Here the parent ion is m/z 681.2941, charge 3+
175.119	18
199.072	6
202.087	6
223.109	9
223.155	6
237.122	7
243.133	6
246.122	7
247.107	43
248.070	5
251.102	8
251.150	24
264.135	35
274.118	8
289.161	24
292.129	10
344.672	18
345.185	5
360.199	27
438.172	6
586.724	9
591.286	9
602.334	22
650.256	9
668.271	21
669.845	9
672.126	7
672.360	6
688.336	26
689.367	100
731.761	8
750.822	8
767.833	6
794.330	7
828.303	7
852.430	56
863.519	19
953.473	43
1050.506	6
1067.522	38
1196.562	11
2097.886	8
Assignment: QYYSGSC(+57.02)ENTYSK(+114.04)ANR
Certainty: 99%
Molecular formula: C84H124N26O32S | Monoisotopic mass: 2040.8596 Da | Error: +0.4 ppm | Intensity explained: 64% | Bonds covered: 11 of 15 | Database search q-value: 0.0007 | From protein: Laminin subunit gamma-1 (Lamc1, P02468) | Taxon: Mus musculus | Neutral mass: 2040.860 Da | Peptide ends: one end was not made by the enzyme | Order not fixed by the main ion series: Q1-Y2, Y3-S4, G5-C7
Interpreted peaks:
mz,ion
175.119,y(1)
223.109,int. YS-28
248.070,int. SC(+57.02)
251.102,int. YS
264.135,a(2)
274.118,b(2)-18
289.161,y(2)
292.129,b(2)
345.185,y(5)(2+)
360.199,y(3)
602.334,y(4)
668.271,b(6)-18
689.367,y(5)
750.822,y(12)(2+)
828.303,b(7)-18
852.430,y(6)
953.473,y(7)
1067.522,y(8)
1196.562,y(9)

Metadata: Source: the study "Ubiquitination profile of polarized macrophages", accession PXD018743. The analysed material came from Mus musculus. The study profiles protein ubiquitination in mouse macrophages polarized by different stimuli. Macrophages treated with PBS (control), LPS (pro-inflammatory) or IL-4 (alternative stimulation) were subjected to ubiquitin-remnant (K-ε-GG) peptide enrichment and label-free LC-MS/MS, one run per condition. The sample: material: macrophages; treatment: interleukin-4; extract: K-ε-GG ubiquitin remnant peptide enrichment. Proteins were subjected to digestion with trypsin. Peptides were fragmented with HCD and the spectra were recorded on Q Exactive.